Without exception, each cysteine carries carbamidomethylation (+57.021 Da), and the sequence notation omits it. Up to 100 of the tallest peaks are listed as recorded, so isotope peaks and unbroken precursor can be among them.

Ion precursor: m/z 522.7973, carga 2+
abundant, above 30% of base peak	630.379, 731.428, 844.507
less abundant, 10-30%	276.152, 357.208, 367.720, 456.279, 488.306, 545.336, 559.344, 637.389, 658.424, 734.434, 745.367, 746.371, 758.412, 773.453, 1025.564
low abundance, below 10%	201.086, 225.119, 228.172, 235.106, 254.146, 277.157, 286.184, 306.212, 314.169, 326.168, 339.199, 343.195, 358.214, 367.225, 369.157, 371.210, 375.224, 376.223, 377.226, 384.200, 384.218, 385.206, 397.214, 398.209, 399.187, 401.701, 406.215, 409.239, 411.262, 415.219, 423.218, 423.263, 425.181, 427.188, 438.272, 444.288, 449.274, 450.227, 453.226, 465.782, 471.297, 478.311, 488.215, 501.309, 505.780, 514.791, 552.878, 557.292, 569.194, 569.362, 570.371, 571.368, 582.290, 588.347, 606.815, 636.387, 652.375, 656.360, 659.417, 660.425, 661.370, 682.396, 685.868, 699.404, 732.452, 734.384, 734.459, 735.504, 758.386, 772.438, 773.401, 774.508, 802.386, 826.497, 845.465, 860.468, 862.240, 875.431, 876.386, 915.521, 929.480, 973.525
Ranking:
- AEITAALVKE: confident, 99%
Modified residues: none; Molecular formula: C46H81N11O16; Matched intensity: 39%; Bond coverage: 8 of 9; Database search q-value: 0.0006; Species: Caulobacter vibrioides; Observed mass: 1043.580 Da; Peptide ends: one end was not made by the enzyme; Order taken from the database: A1-E2
Fragment matches:
* 201.086 = b2
* 228.172 = int VK
* 276.152 = y2
* 314.169 = b3
* 357.208 = y3-H2O
* 375.224 = y3
* 397.214 = b4-H2O
* 415.219 = b4
* 449.274 = b9++
* 488.306 = y4
* 557.292 = b6
* 559.344 = y5
* 630.379 = y6
* 652.375 = b7-H2O
* 731.428 = y7
* 826.497 = y8-H2O
* 844.507 = y8

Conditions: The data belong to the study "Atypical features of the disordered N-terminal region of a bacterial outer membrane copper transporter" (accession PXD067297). Taxon: Caulobacter vibrioides NA1000. Recorded for this sample: strain: NA1000; medium: PYE. Cleaved with trypsin. Data were collected on timsTOF Pro.